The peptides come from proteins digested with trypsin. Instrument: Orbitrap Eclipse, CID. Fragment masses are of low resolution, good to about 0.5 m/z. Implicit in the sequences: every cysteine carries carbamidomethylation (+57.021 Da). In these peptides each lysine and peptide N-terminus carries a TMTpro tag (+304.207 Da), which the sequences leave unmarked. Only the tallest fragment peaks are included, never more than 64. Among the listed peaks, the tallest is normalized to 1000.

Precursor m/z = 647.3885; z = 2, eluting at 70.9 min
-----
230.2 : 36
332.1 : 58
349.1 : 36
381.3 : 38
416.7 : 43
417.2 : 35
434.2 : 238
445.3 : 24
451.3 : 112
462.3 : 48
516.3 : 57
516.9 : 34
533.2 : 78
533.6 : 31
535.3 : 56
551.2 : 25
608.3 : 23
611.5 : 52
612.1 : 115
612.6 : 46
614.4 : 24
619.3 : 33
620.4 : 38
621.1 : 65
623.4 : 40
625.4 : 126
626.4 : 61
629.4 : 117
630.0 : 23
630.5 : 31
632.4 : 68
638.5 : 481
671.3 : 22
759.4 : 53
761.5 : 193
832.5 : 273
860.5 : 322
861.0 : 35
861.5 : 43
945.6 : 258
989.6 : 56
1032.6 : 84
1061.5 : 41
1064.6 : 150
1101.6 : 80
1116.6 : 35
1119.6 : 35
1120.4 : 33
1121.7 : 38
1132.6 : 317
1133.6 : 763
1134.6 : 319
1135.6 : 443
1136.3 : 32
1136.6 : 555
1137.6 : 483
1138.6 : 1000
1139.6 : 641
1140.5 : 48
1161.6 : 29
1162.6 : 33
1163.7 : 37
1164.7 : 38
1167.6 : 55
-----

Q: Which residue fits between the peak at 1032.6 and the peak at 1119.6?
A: They sit 87.0 apart, and that matches serine (S) (residue mass 87.0).

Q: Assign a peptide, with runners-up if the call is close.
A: ETLLALSSR
Estimated probability: 99%

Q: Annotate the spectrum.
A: prec-H2O++ (638.5), y8 (860.5), b5 (832.5), b6 (945.6), b1 (434.2), b4 (761.5), b7 (1032.6), b8-H2O (1101.6), y5 (533.2), y3-NH3 (332.1), y5-NH3 (516.3), b2 (535.3), y7 (759.4), y4 (462.3), a3 (620.4), y3 (349.1), b8 (1119.6), y4-NH3 (445.3)

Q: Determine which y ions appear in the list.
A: y3, y4, y5, y7 and y8.